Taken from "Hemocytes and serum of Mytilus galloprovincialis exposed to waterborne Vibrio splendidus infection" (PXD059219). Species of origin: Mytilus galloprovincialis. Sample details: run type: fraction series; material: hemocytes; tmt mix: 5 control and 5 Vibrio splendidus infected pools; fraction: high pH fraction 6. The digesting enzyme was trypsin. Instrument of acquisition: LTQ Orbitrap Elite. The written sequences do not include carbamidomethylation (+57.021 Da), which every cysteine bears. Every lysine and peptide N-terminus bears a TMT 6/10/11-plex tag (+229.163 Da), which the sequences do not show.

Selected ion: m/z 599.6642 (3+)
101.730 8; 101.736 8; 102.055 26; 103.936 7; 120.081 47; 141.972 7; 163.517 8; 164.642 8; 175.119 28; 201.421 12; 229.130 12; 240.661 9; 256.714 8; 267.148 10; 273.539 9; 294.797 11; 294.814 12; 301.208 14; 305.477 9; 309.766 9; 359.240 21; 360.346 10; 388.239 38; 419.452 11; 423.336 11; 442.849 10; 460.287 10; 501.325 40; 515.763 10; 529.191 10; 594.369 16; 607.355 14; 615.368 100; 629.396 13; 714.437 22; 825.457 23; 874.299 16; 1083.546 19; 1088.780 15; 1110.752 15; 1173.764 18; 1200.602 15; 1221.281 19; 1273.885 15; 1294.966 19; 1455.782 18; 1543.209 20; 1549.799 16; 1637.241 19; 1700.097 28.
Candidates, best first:
1. ASINVEEAFFTLAR: 99%
Modifications: only the fixed ones
Chemical formula: C79[13C]4H130N19[15N]O24
Intensity explained: 47%
Bonds covered: 10 of 13
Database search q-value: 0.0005
Precursor neutral mass: 1795.971 Da
Order taken from the database: A8-F9, L12-A13
Ions assigned:
101.730 8 [unassigned]; 101.736 8 [unassigned]; 102.055 26 [immonium E]; 103.936 7 [unassigned]; 120.081 47 [immonium F]; 141.972 7 [unassigned]; 163.517 8 [unassigned]; 164.642 8 [unassigned]; 175.119 28 [y1]; 201.421 12 [unassigned]; 229.130 12 [y2-NH3]; 240.661 9 [unassigned]; 256.714 8 [unassigned]; 267.148 10 [unassigned]; 273.539 9 [unassigned]; 294.797 11 [unassigned]; 294.814 12 [unassigned]; 301.208 14 [b1]; 305.477 9 [unassigned]; 309.766 9 [unassigned]; 359.240 21 [y3]; 360.346 10 [unassigned]; 388.239 38 [b2]; 419.452 11 [unassigned]; 423.336 11 [unassigned]; 442.849 10 [unassigned]; 460.287 10 [y4]; 501.325 40 [b3]; 515.763 10 [unassigned]; 529.191 10 [unassigned]; 594.369 16 [unassigned]; 607.355 14 [y5]; 615.368 100 [b4]; 629.396 13 [unassigned]; 714.437 22 [b5]; 825.457 23 [y7]; 874.299 16 [unassigned]; 1083.546 19 [y9]; 1088.780 15 [unassigned]; 1110.752 15 [unassigned]; 1173.764 18 [unassigned]; 1200.602 15 [unassigned]; 1221.281 19 [unassigned]; 1273.885 15 [unassigned]; 1294.966 19 [unassigned]; 1455.782 18 [unassigned]; 1543.209 20 [unassigned]; 1549.799 16 [unassigned]; 1637.241 19 [unassigned]; 1700.097 28 [unassigned].